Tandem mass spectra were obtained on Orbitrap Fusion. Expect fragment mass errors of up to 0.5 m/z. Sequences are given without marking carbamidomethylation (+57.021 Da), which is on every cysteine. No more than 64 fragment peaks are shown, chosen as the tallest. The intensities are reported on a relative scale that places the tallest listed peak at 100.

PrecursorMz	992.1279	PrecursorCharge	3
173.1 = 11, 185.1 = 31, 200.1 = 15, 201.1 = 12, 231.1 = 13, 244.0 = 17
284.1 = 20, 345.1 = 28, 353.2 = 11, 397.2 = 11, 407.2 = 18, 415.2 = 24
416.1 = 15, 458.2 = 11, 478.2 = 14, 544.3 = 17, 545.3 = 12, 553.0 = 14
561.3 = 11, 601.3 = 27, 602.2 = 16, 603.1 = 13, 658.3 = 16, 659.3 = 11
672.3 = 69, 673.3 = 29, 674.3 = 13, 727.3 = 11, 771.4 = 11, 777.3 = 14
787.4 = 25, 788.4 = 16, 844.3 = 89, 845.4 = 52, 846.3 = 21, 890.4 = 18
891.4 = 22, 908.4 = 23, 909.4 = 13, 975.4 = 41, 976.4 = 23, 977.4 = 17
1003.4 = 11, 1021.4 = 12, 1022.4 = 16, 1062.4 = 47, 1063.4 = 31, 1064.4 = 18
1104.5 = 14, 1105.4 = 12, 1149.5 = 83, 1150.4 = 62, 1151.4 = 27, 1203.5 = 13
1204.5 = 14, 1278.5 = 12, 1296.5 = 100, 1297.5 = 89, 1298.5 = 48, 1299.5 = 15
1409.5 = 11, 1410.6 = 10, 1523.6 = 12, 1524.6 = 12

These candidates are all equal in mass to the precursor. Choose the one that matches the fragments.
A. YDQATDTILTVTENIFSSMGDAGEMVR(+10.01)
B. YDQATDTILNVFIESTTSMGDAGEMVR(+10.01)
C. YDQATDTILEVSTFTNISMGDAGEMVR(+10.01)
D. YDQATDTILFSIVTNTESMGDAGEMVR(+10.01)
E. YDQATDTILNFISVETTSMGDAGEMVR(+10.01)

Answer: A
Ion types: b and y; matched: 19 for A, 15 for B, 16 for C, 15 for D and 15 for E.

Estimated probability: 0.99
Ions assigned: y1 (185.1) | y2 (284.1) | y3-18 (397.2) | b3 (407.2) | y3 (415.2) | b4 (478.2) | y4 (544.3) | b5-18 (561.3) | y5 (601.3) | y6 (672.3) | y6 13C (673.3) | b7-18 (777.3) | y7 (787.4) | y7 13C (788.4) | y8 (844.3) | y8 13C (845.4) | b8-18 (890.4) | b8-17 (891.4) | b8 (908.4) | b8 13C (909.4) | y9 (975.4) | y9 13C (976.4) | b9-18 (1003.4) | b9 (1021.4) | y10 (1062.4) | y10 13C (1063.4) | b10-18 (1104.5) | y11 (1149.5) | y11 13C (1150.4) | b11-18 (1203.5) | b11-17 (1204.5) | y12-18 (1278.5) | y12 (1296.5) | y12 13C (1297.5) | y13 (1409.5) | y13 13C (1410.6) | y14 (1523.6) | y14 13C (1524.6)